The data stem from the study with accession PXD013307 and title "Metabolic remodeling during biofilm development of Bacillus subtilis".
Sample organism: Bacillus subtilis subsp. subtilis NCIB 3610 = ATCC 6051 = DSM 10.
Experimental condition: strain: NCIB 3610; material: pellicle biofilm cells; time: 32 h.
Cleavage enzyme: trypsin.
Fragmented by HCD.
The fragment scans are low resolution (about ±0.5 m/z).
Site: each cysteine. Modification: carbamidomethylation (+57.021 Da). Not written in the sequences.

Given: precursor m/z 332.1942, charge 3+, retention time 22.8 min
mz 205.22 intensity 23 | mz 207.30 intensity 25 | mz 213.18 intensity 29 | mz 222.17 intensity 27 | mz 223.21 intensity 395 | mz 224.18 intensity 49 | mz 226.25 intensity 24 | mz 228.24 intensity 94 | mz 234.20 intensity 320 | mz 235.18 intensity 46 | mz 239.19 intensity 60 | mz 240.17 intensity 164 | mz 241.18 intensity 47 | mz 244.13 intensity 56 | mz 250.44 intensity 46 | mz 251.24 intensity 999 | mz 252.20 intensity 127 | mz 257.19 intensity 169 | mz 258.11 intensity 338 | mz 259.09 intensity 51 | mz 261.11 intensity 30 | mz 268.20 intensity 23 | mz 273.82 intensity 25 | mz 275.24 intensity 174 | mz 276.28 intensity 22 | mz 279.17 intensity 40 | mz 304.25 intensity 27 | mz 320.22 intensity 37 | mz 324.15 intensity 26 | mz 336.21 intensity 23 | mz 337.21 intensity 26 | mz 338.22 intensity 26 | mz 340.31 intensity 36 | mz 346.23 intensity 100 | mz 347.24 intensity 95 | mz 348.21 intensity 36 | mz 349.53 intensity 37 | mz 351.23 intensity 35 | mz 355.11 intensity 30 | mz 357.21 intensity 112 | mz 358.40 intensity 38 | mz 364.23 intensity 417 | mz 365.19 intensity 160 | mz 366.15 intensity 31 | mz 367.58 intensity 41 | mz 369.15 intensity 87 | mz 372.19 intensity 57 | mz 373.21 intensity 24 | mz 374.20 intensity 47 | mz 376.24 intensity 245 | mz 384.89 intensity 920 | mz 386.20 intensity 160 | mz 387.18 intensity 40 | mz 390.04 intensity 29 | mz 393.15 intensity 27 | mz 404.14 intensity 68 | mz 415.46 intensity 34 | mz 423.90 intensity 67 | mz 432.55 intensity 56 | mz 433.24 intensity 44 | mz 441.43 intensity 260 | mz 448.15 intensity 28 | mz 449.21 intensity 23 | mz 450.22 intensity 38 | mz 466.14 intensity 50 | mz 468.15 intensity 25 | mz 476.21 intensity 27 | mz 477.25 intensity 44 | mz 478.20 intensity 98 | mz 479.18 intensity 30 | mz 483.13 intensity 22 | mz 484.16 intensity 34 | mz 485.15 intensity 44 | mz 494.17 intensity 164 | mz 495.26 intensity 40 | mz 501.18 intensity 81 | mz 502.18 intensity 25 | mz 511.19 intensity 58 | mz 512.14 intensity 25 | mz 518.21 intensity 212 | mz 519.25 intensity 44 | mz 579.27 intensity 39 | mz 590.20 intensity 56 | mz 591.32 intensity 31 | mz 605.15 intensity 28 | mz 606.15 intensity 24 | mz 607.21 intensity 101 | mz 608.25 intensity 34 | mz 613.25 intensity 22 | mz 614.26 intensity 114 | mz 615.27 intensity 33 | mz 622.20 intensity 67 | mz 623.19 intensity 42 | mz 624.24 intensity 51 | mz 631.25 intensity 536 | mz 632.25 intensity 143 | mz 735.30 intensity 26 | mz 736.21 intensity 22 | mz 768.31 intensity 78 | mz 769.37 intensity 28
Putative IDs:
1. LLHLNEQK, 0.99
Mods: none
Formula: C44H75N13O13
Monoisotopic mass: 993.5607 Da
Precursor error: +0.0 ppm
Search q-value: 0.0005
Precursor neutral mass: 993.561 Da
Order not shown by the fragments: Q7-K8
Ion assignments: y2-H2O or y6(3+) 257.19, y2-NH3 258.11, y2 275.24, b3-H2O 346.23, b3 364.23, y6(2+) 384.89, y3-H2O 386.20, y3 404.14, y7(2+) 441.43, b4 477.25, y4-NH3 501.18, y4-NH3 13C 502.18, y4 518.21, y4 13C 519.25, y5-NH3 614.26, y5-NH3 13C 615.27, y5 631.25, y5 13C 632.25, y6 768.31, y6 13C 769.37